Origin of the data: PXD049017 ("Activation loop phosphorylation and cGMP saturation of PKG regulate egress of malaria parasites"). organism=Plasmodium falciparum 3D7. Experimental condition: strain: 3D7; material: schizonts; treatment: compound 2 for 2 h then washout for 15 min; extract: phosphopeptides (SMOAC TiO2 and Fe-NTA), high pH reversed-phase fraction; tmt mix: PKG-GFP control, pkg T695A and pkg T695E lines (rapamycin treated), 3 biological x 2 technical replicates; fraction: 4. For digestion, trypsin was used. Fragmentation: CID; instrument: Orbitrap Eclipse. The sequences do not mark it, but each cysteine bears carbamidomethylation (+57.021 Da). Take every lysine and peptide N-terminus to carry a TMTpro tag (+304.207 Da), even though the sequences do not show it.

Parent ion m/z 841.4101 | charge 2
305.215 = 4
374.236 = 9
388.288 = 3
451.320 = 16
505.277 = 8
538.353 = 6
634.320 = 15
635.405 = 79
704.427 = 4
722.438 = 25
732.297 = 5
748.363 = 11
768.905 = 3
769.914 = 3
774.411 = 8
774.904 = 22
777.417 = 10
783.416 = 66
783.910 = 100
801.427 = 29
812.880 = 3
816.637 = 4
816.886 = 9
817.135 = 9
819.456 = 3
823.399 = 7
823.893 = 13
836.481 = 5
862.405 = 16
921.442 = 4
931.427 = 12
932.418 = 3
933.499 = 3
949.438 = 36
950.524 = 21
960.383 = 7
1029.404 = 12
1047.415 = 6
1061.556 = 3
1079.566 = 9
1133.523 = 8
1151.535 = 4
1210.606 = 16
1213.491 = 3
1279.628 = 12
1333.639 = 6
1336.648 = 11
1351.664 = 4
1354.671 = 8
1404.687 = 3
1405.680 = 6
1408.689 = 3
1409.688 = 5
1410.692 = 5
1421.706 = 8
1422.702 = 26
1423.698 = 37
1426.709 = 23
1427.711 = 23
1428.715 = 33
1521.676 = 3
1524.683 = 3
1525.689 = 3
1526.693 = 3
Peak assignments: whole tag 305.22, y1+ 451.32, b2-H3PO4+ 505.28, y2+ 538.35, b3-H3PO4+ 634.32, y3+ 635.41, y4-H2O+ 704.43, y4+ 722.44, b3+ 732.30, b4-H3PO4+ 748.36, y5-NH3+ 819.46, y5+ 836.48, b5-H3PO4+ 862.41, y6-NH3+ 933.50, b6-H3PO4+ 949.44, y6+ 950.52, b5+ 960.38, b6-H2O+ 1029.40, b6+ 1047.42, y7-H2O+ 1061.56, y7+ 1079.57, b8-H3PO4+ 1133.52, y8+ 1210.61, b8-H2O+ 1213.49
Ranked matches:
* S[+79.9663]MENNSPSK, probability 99%
Chemical formula: C54[13C]14H115N14[15N]4O26PS
Error: +1.0 ppm
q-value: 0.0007
Protein's organism: Plasmodium falciparum
Observed mass: 1680.806 Da